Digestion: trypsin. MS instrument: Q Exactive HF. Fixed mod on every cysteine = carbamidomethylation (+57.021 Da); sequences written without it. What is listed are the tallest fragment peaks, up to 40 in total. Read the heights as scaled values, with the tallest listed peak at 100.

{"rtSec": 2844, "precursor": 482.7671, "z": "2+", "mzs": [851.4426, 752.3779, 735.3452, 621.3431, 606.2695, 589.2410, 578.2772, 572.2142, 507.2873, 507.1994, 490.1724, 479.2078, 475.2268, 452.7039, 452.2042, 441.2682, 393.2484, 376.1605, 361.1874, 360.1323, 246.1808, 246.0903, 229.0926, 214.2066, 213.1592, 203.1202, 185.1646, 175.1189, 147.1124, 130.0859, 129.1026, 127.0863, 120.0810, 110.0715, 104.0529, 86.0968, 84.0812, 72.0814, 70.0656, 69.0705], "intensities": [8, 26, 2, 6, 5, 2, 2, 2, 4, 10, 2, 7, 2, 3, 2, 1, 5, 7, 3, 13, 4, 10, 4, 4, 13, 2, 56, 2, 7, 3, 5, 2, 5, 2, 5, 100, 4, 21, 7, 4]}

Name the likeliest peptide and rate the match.
IVMNNFVK - 0.99

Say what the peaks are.
| m/z | ion |
|---|---|
| 72.0814 | imm V |
| 84.0812 | imm K-NH3 |
| 86.0968 | imm L/I |
| 104.0529 | imm M |
| 120.0810 | imm F |
| 129.1026 | y1-H2O+ |
| 130.0859 | y1-NH3+ |
| 147.1124 | y1+ |
| 185.1646 | a2+ |
| 213.1592 | b2+ |
| 229.0926 | NN internal |
| 246.0903 | MN internal |
| 246.1808 | y2+ |
| 360.1323 | MNN internal |
| 361.1874 | NFV internal |
| 376.1605 | NNF internal |
| 393.2484 | y3+ |
| 475.2268 | NNFV internal |
| 507.1994 | MNNF internal |
| 507.2873 | y4+ |
| 735.3452 | y6-NH3+ |
| 752.3779 | y6+ |
| 851.4426 | y7+ |

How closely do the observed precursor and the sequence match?
theoretical_mz=482.7679; error=-1.6 ppm.

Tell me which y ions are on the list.
y1, y2, y3, y4, y6 and y7.

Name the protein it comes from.
NTR domain-containing protein (DPMN_189344, A0A9D4DT03), residues 136 to 143.

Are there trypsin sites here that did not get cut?
No site was missed.